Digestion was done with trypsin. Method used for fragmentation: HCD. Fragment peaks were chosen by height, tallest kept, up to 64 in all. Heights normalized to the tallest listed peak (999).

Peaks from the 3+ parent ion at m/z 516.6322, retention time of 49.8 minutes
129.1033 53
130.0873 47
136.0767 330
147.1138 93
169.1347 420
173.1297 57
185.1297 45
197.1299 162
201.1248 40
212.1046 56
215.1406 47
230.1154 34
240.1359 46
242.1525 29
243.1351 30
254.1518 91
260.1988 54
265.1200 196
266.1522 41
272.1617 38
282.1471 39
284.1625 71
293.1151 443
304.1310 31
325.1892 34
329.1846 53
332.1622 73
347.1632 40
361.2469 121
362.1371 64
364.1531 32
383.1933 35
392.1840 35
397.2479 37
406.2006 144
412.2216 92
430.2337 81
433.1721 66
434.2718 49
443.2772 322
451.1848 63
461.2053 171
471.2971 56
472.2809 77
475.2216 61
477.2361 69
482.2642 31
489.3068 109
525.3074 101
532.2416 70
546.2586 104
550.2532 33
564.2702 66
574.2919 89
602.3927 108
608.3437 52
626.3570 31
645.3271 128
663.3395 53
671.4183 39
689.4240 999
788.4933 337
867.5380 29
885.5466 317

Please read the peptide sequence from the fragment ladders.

The precursor has m/z 516.6322 and charge 3+, which gives a neutral mass of 1546.875 Da.

The y ions, taken from the C-terminus, build up from water plus a proton (19.018):
y1 147.1138: +128.0960 = K
y2 260.1988: +113.0850 = L/I
y3 361.2469: +101.0481 = T
y4 489.3068: +128.0599 = Q
y5 602.3927: +113.0859 = L/I
y6 689.4240: +87.0313 = S
y7 788.4933: +99.0693 = V
y8 885.5466: +97.0533 = P
End of the y ladder to MH+: 662.34 = residues left unassigned

The b series goes from the N-terminus, and its starting value is a proton (1.007):
b2 293.1151: +292.1078 = a gap that fits E + Y (order open)
b3 406.2006: +113.0855 = L/I
b4 477.2361: +71.0355 = A
b5 564.2702: +87.0341 = S
b6 663.3395: +99.0693 = V

So far the sequence reads <gap 292.1078>LASVPVSLQTLK, with masses in place of the unread parts. Read L as L or I.

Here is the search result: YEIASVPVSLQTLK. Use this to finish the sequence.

292.1078 = YE (calculated 292.106)
The whole peptide comes to 1546.861 Da, against 1546.875 measured.

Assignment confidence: 99%
Identified fragments: 147.1138 [y(1)] | 260.1988 [y(2)] | 361.2469 [y(3)] | 489.3068 [y(4)] | 602.3927 [y(5)] | 689.4240 [y(6)] | 788.4933 [y(7)] | 885.5466 [y(8)] | 443.2772 [y(8)++] | 293.1151 [b(2)] | 406.2006 [b(3)] | 477.2361 [b(4)] | 564.2702 [b(5)] | 663.3395 [b(6)] | 129.1033 [y(1)-H2O] | 130.0873 [y(1)-NH3] | 471.2971 [y(4)-H2O] | 472.2809 [y(4)-NH3] | 671.4183 [y(6)-H2O] | 867.5380 [y(8)-H2O] | 434.2718 [y(8)-H2O++] | 546.2586 [b(5)-H2O] | 645.3271 [b(6)-H2O] | 265.1200 [a(2)] | 169.1347 [int. VP-CO] | 173.1297 [int. SL-CO] | 185.1297 [int. IA] | 197.1299 [int. VP] | 201.1248 [int. SL] | 212.1046 [int. QT-H2O] | 215.1406 [int. TL] | 230.1154 [int. QT] | 242.1525 [int. LQ] | 243.1351 [int. EI] | 254.1518 [int. IAS-H2O] | 266.1522 [int. SVP-H2O] | 272.1617 [int. IAS] | 284.1625 [int. SVP] | 329.1846 [int. SLQ] | 397.2479 [int. PVSL] | 430.2337 [int. SLQT] | 525.3074 [int. PVSLQ] | 626.3570 [int. PVSLQT] | 136.0767 [immonium Y]